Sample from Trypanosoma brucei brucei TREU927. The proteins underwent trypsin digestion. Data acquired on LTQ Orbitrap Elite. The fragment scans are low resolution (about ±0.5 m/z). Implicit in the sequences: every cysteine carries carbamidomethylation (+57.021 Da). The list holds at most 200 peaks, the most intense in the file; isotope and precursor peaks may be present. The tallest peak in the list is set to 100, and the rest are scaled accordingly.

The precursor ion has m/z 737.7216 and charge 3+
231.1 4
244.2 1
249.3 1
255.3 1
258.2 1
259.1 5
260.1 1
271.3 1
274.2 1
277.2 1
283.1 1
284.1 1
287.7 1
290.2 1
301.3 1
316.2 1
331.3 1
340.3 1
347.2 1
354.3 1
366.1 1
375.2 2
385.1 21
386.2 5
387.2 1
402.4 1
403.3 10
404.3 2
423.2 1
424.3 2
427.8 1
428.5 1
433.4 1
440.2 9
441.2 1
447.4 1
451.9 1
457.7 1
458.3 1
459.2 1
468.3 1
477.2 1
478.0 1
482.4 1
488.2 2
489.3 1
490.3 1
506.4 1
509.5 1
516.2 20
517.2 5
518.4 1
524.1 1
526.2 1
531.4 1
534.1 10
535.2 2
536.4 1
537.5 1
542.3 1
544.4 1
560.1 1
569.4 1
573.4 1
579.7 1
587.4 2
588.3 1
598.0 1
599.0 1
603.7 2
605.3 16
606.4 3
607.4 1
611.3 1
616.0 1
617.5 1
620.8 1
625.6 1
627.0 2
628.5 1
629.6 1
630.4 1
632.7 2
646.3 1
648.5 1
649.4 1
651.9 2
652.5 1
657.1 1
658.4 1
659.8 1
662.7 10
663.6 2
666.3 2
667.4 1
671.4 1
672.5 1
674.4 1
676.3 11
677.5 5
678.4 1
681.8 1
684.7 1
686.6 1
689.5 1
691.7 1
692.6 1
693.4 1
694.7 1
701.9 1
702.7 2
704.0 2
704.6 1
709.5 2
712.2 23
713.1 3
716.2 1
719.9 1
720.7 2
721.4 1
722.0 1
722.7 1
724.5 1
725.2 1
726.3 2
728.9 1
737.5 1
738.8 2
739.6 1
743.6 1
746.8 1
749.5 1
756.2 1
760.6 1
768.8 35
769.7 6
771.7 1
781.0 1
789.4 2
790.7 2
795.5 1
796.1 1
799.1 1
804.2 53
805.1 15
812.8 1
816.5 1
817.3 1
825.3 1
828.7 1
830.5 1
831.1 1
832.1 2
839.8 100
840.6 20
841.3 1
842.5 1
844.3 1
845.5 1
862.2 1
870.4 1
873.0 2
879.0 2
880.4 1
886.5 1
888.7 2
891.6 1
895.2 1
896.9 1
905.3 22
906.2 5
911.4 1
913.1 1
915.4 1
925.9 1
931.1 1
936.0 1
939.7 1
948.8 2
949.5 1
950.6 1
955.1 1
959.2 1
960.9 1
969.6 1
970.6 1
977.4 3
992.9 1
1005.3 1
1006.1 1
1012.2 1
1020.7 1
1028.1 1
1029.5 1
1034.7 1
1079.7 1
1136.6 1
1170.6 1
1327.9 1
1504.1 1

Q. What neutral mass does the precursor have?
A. Applying (m/z − 1.00728) × 3 yields 2210.143 Da.

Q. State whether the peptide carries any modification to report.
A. Yes. What should be reported: cyclisation to pyroglutamate on the N-terminus.

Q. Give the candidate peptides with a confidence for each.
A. (pyro)-QFGSMAALVEELVIHASNRR [0.90]

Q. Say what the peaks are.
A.
- 231.1: a2
- 259.1: b2
- 385.1: b4-H2O
- 403.3: b4
- 404.3: b4 13C
- 516.2: b5-H2O
- 534.1: b5
- 535.2: b5 13C
- 605.3: b6
- 606.4: b6 13C
- 662.7: y11 2+
- 676.3: b7
- 677.5: b7 13C
- 712.2: y12 2+
- 768.8: y13 2+
- 789.4: b8
- 804.2: y14 2+
- 839.8: y15 2+
- 905.3: y16 2+
- 977.4: y18 2+

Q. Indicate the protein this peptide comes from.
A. Manganese/iron superoxide dismutase C-terminal domain-containing protein (Tb04.26G5.610, Q585I1), residues 125 to 144.

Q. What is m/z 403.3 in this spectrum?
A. mz=403.3; ion=b4; description=the first 4 residues (QFGS), charge 1+

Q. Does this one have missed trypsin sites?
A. Missed cleavages: 1; C-terminal to R19.